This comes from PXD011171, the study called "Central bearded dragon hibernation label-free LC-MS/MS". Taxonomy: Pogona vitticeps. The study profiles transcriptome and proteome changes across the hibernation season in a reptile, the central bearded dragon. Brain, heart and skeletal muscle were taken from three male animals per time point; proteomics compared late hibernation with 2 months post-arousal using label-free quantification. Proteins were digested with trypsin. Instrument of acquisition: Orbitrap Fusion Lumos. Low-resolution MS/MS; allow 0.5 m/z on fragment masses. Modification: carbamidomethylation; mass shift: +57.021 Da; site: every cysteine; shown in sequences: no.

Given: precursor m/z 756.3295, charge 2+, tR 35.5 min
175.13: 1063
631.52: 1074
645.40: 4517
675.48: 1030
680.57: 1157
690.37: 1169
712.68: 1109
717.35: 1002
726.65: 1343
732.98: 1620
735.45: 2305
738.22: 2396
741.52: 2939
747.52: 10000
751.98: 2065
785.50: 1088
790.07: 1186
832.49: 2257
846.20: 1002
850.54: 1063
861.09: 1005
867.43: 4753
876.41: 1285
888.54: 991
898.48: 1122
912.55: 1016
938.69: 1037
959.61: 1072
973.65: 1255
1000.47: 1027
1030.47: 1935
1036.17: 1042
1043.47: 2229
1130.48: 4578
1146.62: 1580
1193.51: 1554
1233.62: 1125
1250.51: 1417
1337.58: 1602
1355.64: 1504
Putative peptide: SGGYSGSRDYYGSR [0.99]
PTMs: none; Chemical formula: C63H90N20O24; Calculated monoisotopic mass: 1510.6437 Da; Precursor mass error: +0.5 ppm; Matched intensity: 48%; Bond coverage: 5 of 13; Organism: Pogona vitticeps; Observed mass: 1510.644 Da
Fragment assignments:
175.13: 1063 "y1"
631.52: 1074 "none"
645.40: 4517 "y5"
675.48: 1030 "y12-18(2+)"
680.57: 1157 "none"
690.37: 1169 "none"
712.68: 1109 "none"
717.35: 1002 "none"
726.65: 1343 "none"
732.98: 1620 "none"
735.45: 2305 "none"
738.22: 2396 "none"
741.52: 2939 "none"
747.52: 10000 "precursor-18(2+)"
751.98: 2065 "none"
785.50: 1088 "none"
790.07: 1186 "none"
832.49: 2257 "none"
846.20: 1002 "none"
850.54: 1063 "none"
861.09: 1005 "none"
867.43: 4753 "b9"
876.41: 1285 "none"
888.54: 991 "none"
898.48: 1122 "y7-18"
912.55: 1016 "none"
938.69: 1037 "none"
959.61: 1072 "none"
973.65: 1255 "none"
1000.47: 1027 "none"
1030.47: 1935 "b10"
1036.17: 1042 "none"
1043.47: 2229 "y9-17"
1130.48: 4578 "y10-17"
1146.62: 1580 "none"
1193.51: 1554 "b11"
1233.62: 1125 "none"
1250.51: 1417 "b12"
1337.58: 1602 "b13"
1355.64: 1504 "none"